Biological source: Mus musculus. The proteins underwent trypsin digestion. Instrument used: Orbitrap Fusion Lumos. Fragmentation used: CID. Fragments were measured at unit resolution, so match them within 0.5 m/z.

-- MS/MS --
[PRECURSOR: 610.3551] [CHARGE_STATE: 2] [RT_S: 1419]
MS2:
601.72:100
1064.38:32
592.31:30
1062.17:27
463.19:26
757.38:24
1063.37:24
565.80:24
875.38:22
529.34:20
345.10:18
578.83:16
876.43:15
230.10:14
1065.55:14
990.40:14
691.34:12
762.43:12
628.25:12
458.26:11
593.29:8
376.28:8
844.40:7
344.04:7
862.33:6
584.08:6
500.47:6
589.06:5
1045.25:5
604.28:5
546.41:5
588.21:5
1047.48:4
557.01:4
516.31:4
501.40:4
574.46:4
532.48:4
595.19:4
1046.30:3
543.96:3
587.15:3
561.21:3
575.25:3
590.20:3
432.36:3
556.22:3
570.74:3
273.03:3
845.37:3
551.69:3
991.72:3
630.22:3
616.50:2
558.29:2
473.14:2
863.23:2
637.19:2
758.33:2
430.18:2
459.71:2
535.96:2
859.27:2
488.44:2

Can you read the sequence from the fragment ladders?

The precursor ion (m/z 610.3551, charge 2+) has a neutral mass of 1218.696 Da.

y-ion ladder, read starting at the C-terminus, from H2O plus a proton (19.018):
y1 376.28: +357.26 = K(+229.16)
y2 463.19: +86.91 = S
y3 592.31: +129.12 = E
y4 691.34: +99.03 = V
y5 762.43: +71.09 = A
y6 876.43: +114.00 = N
From the end of the y ladder to the whole peptide (MH+): 343.27 = N with the terminal +229.16

b-ion ladder, read starting at the N-terminus, from a single proton (1.007):
b2 458.26: +457.25 = a gap consistent with D + L/I, or E + V, or M + P, or N + N, after taking off the terminal +229.16
b3 529.34: +71.08 = A
b4 628.25: +98.91 = V
b5 757.38: +129.13 = E
b6 844.40: +87.02 = S
Subtract the last b ion from the whole peptide (MH+, less water): 357.29 = K(+229.16)

Peptide match (tmt)-NNAVESK(tmt); calc. mass 1218.697 Da.

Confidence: confident
Annotation: y1 +K(tmt) = 376.28 | y2 +S = 463.19 | y3 +E = 592.31 | y4 +V = 691.34 | y5 +A = 762.43 | y6 +N = 876.43 | b2 +(tmt)-NN = 458.26 | b3 +A = 529.34 | b4 +V = 628.25 | b5 +E = 757.38 | b6 +S = 844.40 | a2 = 430.18 | precursor-18^2 = 601.72 | y3+i = 593.29 | b5+i = 758.33 | b6+i = 845.37